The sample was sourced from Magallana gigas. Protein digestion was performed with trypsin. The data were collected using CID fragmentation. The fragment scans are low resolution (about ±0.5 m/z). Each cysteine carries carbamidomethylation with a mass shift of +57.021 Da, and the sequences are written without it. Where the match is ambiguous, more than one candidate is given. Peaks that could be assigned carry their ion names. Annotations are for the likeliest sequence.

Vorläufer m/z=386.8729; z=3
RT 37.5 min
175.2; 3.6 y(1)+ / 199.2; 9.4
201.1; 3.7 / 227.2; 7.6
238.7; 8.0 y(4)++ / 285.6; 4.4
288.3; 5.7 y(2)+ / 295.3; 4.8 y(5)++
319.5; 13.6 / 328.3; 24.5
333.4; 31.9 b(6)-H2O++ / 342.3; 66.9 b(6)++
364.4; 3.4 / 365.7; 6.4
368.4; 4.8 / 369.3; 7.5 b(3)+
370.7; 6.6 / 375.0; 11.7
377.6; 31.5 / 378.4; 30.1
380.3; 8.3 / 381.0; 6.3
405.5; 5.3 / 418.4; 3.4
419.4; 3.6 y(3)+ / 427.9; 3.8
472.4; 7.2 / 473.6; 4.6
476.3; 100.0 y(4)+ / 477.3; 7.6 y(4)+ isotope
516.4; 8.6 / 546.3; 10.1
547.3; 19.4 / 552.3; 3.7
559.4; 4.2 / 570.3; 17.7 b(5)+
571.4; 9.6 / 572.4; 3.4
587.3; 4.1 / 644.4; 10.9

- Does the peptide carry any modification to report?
  No, there is none to report.

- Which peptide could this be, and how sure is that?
  RPDNSIGMIR
Estimated probability: 99%